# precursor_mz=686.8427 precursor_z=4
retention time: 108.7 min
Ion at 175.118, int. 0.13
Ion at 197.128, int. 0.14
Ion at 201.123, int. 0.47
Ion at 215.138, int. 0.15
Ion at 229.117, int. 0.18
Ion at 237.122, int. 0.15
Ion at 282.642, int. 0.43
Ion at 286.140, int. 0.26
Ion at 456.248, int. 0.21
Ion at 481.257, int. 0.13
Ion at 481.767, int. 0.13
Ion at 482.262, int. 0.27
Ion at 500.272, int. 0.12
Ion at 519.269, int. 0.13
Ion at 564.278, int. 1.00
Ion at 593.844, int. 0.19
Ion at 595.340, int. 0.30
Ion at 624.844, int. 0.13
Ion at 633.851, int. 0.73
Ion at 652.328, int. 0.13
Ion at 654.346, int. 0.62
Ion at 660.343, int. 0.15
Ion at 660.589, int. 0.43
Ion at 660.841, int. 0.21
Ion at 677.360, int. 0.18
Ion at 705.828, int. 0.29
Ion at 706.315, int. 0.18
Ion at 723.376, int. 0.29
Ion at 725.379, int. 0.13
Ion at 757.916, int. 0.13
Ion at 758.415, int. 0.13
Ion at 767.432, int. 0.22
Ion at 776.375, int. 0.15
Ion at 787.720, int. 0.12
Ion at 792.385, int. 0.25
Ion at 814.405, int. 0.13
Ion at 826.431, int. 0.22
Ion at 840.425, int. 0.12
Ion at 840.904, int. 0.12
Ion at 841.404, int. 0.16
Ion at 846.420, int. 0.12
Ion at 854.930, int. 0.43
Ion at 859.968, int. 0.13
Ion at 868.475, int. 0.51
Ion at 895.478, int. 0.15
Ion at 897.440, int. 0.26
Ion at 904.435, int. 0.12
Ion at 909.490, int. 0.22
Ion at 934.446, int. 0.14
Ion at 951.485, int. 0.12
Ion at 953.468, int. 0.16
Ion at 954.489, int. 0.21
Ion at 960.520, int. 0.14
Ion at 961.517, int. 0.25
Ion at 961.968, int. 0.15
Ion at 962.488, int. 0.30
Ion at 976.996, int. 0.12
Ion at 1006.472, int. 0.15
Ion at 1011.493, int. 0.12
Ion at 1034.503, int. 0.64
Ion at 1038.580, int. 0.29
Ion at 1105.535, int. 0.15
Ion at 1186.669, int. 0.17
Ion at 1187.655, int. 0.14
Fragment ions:
- 175.118: y1
- 564.278: y4
- 282.642: y4^2
- 677.360: y5
- 792.385: y6
- 776.375: y12^2
- 840.904: y13^2
- 897.440: y14^2
- 961.968: y15^2
- 1011.493: y16^2
- 201.123: b2
- 723.376: b7
- 951.485: b9
- 854.930: b15^2
- 976.996: b17^2
- 1034.503: b18^2
- 814.405: b21^3
- 660.343: y5-NH3
- 846.420: b15-NH3^2
- 841.404: y13^2 M+1
Putative peptide: LSHSQGLVELEERTEPFDIPYER
Reliability: almost certain, 99%
Alternatives: none found
Modified residues: none | Calculated monoisotopic mass: 2743.3453 Da | Share of listed intensity explained: 37% | Backbone bonds with an ion: 12 of 22 | Source protein: Putative indolepyruvate ferredoxin oxidoreductase, alpha subunit (CLOSTASPAR_05071, C0D724) | Position in protein: 60-82 | Protein's organism: [Clostridium] asparagiforme | Observed mass: 2743.342 Da | Residues the ladder does not order: L1-S2, H3-L7, E12-E15, P16-F17, P20-Y21

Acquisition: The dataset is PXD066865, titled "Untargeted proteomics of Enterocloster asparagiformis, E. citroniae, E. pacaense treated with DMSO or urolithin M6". Peptides were produced with trypsin as the protease. Measured on Orbitrap Fusion.